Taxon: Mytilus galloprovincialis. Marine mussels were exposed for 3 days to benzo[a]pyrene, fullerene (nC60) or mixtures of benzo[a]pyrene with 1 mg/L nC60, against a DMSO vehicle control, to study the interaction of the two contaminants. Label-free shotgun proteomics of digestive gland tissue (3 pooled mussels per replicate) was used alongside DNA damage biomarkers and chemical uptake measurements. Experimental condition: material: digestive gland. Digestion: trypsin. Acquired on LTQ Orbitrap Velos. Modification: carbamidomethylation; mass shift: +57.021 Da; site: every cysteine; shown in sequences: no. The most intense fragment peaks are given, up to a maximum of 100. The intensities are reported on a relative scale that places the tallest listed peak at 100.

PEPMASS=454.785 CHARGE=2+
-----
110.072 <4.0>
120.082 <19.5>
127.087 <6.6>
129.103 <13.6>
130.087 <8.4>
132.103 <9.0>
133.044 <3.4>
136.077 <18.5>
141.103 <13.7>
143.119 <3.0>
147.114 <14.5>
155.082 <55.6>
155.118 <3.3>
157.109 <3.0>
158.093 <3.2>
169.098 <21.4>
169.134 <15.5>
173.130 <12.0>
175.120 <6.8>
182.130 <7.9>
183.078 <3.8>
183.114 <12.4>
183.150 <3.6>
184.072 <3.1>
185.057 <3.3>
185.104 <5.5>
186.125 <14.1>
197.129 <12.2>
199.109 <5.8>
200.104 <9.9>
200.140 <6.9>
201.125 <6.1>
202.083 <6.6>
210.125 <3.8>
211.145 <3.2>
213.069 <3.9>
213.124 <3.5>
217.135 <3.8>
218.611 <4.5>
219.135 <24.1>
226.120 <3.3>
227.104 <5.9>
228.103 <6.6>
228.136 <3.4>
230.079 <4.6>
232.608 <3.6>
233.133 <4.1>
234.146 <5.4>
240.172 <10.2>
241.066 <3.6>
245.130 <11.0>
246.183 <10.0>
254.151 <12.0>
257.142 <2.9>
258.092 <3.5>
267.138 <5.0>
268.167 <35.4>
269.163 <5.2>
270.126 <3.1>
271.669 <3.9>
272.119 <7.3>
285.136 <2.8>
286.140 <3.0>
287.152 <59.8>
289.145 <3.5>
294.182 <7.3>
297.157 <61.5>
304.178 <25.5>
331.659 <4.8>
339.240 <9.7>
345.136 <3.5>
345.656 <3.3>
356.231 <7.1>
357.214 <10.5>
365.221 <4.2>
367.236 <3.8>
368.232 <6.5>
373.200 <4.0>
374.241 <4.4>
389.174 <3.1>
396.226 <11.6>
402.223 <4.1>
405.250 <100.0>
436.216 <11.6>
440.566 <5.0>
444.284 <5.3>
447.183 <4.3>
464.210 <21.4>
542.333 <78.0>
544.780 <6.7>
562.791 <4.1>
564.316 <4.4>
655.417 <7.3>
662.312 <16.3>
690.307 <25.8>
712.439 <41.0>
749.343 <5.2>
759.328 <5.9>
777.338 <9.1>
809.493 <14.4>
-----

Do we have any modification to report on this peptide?
Modifications to report: none.

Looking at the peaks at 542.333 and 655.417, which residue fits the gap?
Between the peaks lies a gap of 113.084, matching leucine or isoleucine (L/I), for which the residue mass is 113.084.

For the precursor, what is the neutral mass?
First m/z − 1.00728, then × 2: 907.555 Da.

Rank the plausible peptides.
VPGLPAQVK, confident

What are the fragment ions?
129.10: y(1)-18, 130.09: y(1)-17, 147.11: y(1), 169.13: a(2), 197.13: b(2), 246.18: y(2), 254.15: b(3), 268.17: int PGL, 271.67: y(5)^2, 297.16: int PAQ, 339.24: a(4), 356.23: y(3)-18, 357.21: y(3)-17, 365.22: int PGLP, 367.24: b(4), 374.24: y(3), 396.23: int PAQV, 405.25: y(8)^2, 542.33: y(5), 564.32: int PGLPAQ, 655.42: y(6), 712.44: y(7), 809.49: y(8)

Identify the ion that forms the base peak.
Assignment for m/z 405.250: y(8)^2, i.e. the last 8 residues (PGLPAQVK), charge 2+.

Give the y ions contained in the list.
y1, y2, y3, y5, y6, y7 and y8.